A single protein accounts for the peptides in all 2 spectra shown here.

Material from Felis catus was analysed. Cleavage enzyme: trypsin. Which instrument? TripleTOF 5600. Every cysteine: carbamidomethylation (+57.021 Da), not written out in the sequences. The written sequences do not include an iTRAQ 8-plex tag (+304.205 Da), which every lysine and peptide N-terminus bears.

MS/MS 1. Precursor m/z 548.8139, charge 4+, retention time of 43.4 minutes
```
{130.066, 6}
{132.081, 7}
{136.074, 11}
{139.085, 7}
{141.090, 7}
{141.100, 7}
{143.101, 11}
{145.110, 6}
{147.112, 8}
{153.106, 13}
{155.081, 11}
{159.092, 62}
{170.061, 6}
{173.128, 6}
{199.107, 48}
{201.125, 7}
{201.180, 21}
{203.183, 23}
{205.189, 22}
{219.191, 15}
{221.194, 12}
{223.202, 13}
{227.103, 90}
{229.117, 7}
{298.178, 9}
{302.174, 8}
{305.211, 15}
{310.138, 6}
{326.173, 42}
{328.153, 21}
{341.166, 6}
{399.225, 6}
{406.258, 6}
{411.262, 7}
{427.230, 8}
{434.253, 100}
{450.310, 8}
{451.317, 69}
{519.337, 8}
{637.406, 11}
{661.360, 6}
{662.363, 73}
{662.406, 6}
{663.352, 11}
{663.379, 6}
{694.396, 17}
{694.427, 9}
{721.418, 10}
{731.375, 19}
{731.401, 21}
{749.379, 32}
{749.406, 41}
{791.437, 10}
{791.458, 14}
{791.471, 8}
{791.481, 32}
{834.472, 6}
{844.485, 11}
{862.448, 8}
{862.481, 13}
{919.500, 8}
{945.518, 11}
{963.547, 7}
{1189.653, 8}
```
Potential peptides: {"ELDSITPEVLPGWK": 0.99}
Assigned peaks:
m/z 159.092: W immonium
m/z 302.174: SIT internal
m/z 305.211: whole tag
m/z 326.173: PEV internal
m/z 399.225: SITP internal
m/z 406.258: a1
m/z 434.253: b1
m/z 451.317: y1
m/z 519.337: a2
m/z 637.406: y2
m/z 662.363: b3
m/z 694.427: y3
m/z 731.375: b4-18
m/z 749.406: b4
m/z 791.471: y4
m/z 844.485: b5-18
m/z 862.481: b5
m/z 945.518: b6-18
m/z 963.547: b6

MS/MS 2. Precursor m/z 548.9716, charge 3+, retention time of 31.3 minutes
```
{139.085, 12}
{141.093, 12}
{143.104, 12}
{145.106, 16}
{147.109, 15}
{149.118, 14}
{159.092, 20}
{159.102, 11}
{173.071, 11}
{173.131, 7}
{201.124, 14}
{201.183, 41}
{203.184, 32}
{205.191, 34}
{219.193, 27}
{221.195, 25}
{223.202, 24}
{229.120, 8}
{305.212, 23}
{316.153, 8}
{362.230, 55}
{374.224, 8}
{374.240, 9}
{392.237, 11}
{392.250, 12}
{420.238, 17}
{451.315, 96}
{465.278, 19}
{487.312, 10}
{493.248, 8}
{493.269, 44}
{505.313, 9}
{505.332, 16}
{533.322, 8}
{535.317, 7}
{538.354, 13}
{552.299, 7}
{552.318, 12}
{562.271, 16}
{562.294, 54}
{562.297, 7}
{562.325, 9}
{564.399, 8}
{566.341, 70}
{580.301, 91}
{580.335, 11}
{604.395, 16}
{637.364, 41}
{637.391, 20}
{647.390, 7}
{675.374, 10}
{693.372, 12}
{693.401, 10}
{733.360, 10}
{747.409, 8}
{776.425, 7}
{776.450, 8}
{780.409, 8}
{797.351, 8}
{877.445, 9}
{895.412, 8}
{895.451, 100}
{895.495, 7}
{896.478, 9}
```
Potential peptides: {"GMSISDLADK": 0.99}
Assigned peaks:
m/z 305.212: whole tag
m/z 362.230: b1
m/z 451.315: y1
m/z 465.278: a2
m/z 493.269: b2
m/z 552.318: a3
m/z 562.297: b3-18
m/z 566.341: y2
m/z 580.301: b3
m/z 637.391: y3
m/z 675.374: b4-18
m/z 693.401: b4
m/z 780.409: b5
m/z 877.445: b6-18
m/z 895.451: b6

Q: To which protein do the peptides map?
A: MICOS complex subunit MIC60 (IMMT, A0ABI7VZU1).

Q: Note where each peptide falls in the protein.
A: ELDSITPEVLPGWK (371-384), GMSISDLADK (385-394).

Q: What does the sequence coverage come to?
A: 24 out of 757 residues (3%).